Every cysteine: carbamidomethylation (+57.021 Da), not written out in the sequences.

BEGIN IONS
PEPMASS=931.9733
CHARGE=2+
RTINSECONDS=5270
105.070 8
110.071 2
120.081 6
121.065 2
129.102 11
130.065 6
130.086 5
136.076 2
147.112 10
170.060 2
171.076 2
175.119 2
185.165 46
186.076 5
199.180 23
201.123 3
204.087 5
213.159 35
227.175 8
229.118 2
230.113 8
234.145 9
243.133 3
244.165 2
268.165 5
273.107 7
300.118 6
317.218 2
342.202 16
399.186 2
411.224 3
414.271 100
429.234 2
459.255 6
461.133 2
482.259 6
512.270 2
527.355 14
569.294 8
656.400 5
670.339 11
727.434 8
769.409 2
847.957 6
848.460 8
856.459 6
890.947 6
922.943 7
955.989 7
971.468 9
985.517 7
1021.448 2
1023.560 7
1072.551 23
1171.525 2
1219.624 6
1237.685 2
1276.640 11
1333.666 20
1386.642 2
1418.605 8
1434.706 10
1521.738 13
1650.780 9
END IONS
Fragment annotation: 414.271 -> y(4); 185.165 -> a(2); 213.159 -> b(2); 1072.551 -> y(10); 1333.666 -> y(13); 342.202 -> b(3); 527.355 -> y(5); 1521.738 -> y(15); 1276.640 -> y(12); 129.102 -> y(1)-H2O; 147.112 -> y(1); 1434.706 -> y(14); 1650.780 -> y(16); 569.294 -> b(6)-H2O; 727.434 -> y(7); 985.517 -> y(9); 120.081 -> Imm-F; 1219.624 -> y(11); 656.400 -> y(6); 130.086 -> y(1)-NH3; 268.165 -> int(IPG); 243.133 -> int(IE); 411.224 -> b(4)-H2O; 317.218 -> y(3); 512.270 -> b(5)-H2O; 429.234 -> b(4)
Proposed peptides:
  VIESTGGFSEEAEIPGIK [high, 99%]
Modifications: none; Calculated mass: 1861.9309 Da; Precursor mass error: +0.6 ppm; Intensity explained: 65%; Source protein: Complement C5 (C5, P01031); Position in protein: 329-346; Taxon: Homo sapiens; Neutral mass: 1861.932 Da

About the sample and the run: The origin of the sample is Homo sapiens. Sample details: extract: depleted plasma, basic reversed-phase peptide fraction; fraction: 5. Dissociation method: HCD.